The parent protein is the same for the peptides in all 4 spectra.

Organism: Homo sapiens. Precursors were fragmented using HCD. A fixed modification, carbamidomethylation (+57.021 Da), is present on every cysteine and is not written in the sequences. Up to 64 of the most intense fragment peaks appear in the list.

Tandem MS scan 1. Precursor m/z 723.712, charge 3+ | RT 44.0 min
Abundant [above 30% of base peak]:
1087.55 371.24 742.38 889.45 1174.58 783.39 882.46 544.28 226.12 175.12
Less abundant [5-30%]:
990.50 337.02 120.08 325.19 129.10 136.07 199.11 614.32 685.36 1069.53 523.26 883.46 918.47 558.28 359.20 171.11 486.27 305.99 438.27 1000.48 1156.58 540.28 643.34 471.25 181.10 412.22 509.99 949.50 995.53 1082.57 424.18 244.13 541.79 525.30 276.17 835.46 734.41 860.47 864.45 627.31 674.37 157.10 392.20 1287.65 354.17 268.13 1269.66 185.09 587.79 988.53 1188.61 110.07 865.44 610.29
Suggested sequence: MGVAQAPQVLSPTFGAQDPVR [strong, 90%]
Assigned peaks: 175.12 is y_1, 371.24 is y_3, 486.27 is y_4, 614.32 is y_5, 685.36 is y_6, 742.38 is y_7, 889.45 is y_8, 990.50 is y_9, 1087.55 is y_10, 544.28 is y_10 2+, 1174.58 is y_11, 587.79 is y_11 2+, 1287.65 is y_12, 995.53 is b_10, 1082.57 is b_11, 1069.53 is y_10-H2O, 1156.58 is y_11-H2O, 1269.66 is y_12-H2O, 129.10 is int GV-CO, 157.10 is int GV, 171.11 is int VA, 181.10 is int PT-H2O, 185.09 is int SP, 199.11 is int PT, 226.12 is int PQ, 325.19 is int PQV, 438.27 is int PQVL, 525.30 is int PQVLS, 120.08 is imm F

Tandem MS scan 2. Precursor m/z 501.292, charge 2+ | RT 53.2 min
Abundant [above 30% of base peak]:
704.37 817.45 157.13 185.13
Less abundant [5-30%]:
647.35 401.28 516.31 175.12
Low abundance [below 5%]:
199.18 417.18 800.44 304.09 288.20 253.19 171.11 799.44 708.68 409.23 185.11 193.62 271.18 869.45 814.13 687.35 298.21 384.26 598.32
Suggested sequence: ALLGMDLLR [very strong, 99%]
Assigned peaks: 175.12 is y_1, 288.20 is y_2, 401.28 is y_3, 516.31 is y_4, 647.35 is y_5, 704.37 is y_6, 817.45 is y_7, 409.23 is y_7 2+, 185.13 is b_2, 298.21 is b_3, 271.18 is y_2-NH3, 384.26 is y_3-NH3, 687.35 is y_6-NH3, 157.13 is a_2, 171.11 is int LG, 304.09 is int GMD, 417.18 is int LGMD

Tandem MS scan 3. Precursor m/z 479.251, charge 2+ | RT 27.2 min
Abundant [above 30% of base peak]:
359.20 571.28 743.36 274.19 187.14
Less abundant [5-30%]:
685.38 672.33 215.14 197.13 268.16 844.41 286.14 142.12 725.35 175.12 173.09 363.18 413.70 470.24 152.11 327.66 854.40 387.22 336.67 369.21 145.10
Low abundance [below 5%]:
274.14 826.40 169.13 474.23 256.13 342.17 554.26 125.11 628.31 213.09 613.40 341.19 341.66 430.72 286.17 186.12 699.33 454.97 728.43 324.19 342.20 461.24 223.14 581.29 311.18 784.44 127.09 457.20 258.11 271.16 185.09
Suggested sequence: LTATPDPSR [very strong, 99%]
Assigned peaks: 175.12 is y_1, 359.20 is y_3, 474.23 is y_4, 571.28 is y_5, 286.14 is y_5 2+, 672.33 is y_6, 336.67 is y_6 2+, 743.36 is y_7, 844.41 is y_8, 215.14 is b_2, 286.17 is b_3, 387.22 is b_4, 341.19 is y_3-H2O, 457.20 is y_4-NH3, 554.26 is y_5-NH3, 327.66 is y_6-H2O 2+, 725.35 is y_7-H2O, 363.18 is y_7-H2O 2+, 826.40 is y_8-H2O, 413.70 is y_8-H2O 2+, 197.13 is b_2-H2O, 268.16 is b_3-H2O, 369.21 is b_4-H2O, 581.29 is b_6-H2O, 187.14 is a_2, 470.24 is precursor-H2O 2+, 145.10 is int TA-CO, 173.09 is int TA, 185.09 is int PS, 213.09 is int PD

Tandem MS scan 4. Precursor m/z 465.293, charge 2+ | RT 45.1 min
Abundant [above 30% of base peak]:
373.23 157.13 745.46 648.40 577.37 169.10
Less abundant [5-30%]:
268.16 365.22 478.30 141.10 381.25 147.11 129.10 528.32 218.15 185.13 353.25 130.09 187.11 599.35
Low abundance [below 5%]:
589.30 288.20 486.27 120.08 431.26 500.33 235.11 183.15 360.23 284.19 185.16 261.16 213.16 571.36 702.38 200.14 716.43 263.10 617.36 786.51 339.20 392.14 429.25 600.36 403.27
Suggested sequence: AIPAVIFAK [very strong, 99%]
Assigned peaks: 147.11 is y_1, 218.15 is y_2, 365.22 is y_3, 478.30 is y_4, 577.37 is y_5, 648.40 is y_6, 745.46 is y_7, 373.23 is y_7 2+, 185.13 is b_2, 129.10 is y_1-H2O, 130.09 is y_1-NH3, 200.14 is y_2-H2O, 157.13 is a_2, 141.10 is int PA-CO, 169.10 is int PA, 185.16 is int VI-CO, 213.16 is int VI, 261.16 is int IF, 268.16 is int PAV, 284.19 is int AVI, 360.23 is int VIF, 381.25 is int IPAV, 431.26 is int AVIF, 528.32 is int PAVIF, 599.35 is int PAVIFA, 120.08 is imm F

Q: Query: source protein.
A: Secernin-2 (SCRN2, Q96FV2).

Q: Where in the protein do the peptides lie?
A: AIPAVIFAK (23-31), ALLGMDLLR (111-119), LTATPDPSR (305-313), MGVAQAPQVLSPTFGAQDPVR (323-343).

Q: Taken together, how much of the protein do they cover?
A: Sequence coverage: 48/425 residues, 11%.